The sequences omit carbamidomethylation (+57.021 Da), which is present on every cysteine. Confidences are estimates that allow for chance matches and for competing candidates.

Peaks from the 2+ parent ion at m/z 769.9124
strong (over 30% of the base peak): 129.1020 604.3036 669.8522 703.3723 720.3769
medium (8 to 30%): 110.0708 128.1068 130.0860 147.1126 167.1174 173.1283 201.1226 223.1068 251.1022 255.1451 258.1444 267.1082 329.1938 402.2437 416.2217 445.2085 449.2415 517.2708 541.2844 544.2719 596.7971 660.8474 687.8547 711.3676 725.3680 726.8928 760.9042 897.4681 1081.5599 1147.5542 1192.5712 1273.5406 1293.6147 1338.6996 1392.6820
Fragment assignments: 329.19 (y3); 416.22 (y4); 517.27 (y5); 604.30 (y6); 703.37 (y7); 1081.56 (y10); 541.28 (y10^2); 1338.70 (y12); 669.85 (y12^2); 720.38 (y13^2); 201.12 (b2); 255.15 (y2-NH3); 660.85 (y12-H2O^2); 711.37 (y13-H2O^2); 173.13 (a2); 760.90 (precursor-H2O^2); 223.11 (internal SY-CO); 251.10 (internal SY); 258.14 (internal Q(deam)K)
Top hit: VTQ(deam)KSYKVSTSGPR, 0.99
Modifications: deamidation on Q3 | Elemental formula: C66H111N19O23 | Calculated monoisotopic mass: 1537.8100 Da | Error: +0.1 ppm | Bonds covered: 8 of 13 | Source protein: Keratin, type II cytoskeletal 8 (KRT8, P05787) | Protein positions: 5-18 | Organism: Homo sapiens | Stretches of unproven order: Q3-K4, S5-K7, G12-R14

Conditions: Organism of origin: Homo sapiens. Recorded for this sample: clinical group: histologically normal; time: adult; material: prostate; extract: basic reversed-phase peptide fractionation; method: basic reversed-phase fractionation, LTQ Orbitrap Elite; fraction: 22. Proteolysis was carried out with trypsin. How were the ions fragmented? By HCD.